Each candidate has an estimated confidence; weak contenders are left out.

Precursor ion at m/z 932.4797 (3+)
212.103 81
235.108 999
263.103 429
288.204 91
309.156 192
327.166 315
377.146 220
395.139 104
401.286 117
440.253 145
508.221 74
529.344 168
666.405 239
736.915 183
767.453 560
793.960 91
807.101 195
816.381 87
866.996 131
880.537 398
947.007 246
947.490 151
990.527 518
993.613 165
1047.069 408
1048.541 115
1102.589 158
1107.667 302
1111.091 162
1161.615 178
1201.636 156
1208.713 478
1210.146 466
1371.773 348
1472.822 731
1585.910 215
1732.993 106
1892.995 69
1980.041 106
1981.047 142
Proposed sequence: DFNPTQLSC(cam)FITYTNLITHQIIR
Chance of being right: 0.99
Also possible: nothing close
Mods: carbamidomethylation on C9 | Formula: C126H195N33O37S | Error: +2.2 ppm | Bond coverage: 20 of 22 | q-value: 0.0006 | Source protein: tRNA uridine 5-carboxymethylaminomethyl modification enzyme MnmG (mnmG, A0AB36S1Y4) | Position in protein: 231-253 | Protein's organism: Helicobacter pylori | Measured neutral mass: 2794.417 Da
Annotation:
235.11: a2
1472.82: y12
767.45: y6
990.53: y16 2+
1208.71: y10
1210.15: y20 2+
263.10: b2
1047.07: y17 2+
880.54: y7
1371.77: y11
327.17: int PTQ
1107.67: y9
947.01: y15 2+
666.41: y5
377.15: b3
1585.91: y13
807.10: y20 3+
309.16: int PTQ-H2O
736.92: y12 2+
1161.62: y19 2+
529.34: y4
993.61: y8
1111.09: y18 2+
1102.59: y18-NH3 2+
1201.64: y20-NH3 2+
440.25: int PTQL
1981.05: y16 iso1
867.00: y14 2+
401.29: y3
1980.04: y16
1732.99: y14
395.14: int SC(cam)F
288.20: y2
816.38: b7
212.10: int NP
508.22: int LSC(cam)F
1893.00: y15

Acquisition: Conditions of this sample: organism: Helicobacter pylori. The proteins underwent trypsin digestion.